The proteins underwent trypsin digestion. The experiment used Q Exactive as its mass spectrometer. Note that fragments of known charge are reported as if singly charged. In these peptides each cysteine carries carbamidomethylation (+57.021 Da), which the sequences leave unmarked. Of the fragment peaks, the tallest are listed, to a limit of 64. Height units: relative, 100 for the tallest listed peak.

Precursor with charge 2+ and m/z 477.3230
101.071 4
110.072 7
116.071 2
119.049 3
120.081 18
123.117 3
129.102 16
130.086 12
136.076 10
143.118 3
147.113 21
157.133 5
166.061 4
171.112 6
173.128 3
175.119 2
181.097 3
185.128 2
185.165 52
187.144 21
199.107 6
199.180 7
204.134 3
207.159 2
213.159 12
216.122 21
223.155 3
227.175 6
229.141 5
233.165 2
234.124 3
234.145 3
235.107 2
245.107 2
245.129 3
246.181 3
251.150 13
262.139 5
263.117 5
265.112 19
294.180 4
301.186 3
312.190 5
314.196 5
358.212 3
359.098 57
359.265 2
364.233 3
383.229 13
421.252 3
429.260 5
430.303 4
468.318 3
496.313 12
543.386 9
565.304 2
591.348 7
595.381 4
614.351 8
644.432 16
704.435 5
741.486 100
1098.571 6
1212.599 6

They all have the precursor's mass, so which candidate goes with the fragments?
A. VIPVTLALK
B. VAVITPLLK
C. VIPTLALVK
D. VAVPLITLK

C = VIPTLALVK.

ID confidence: 0.99
Assigned peaks:
y_1-H2O	129.102
y_1-NH3	130.086
y_1	147.113
a_2	185.165
b_2	213.159
y_2	246.181
internal IPT-H2O	294.180
internal IPT	312.190
y_3	359.265
internal PTLA	383.229
y_4	430.303
p-H2O²⁺	468.318
internal PTLAL	496.313
y_5	543.386
b_6	595.381
y_6	644.432
y_7	741.486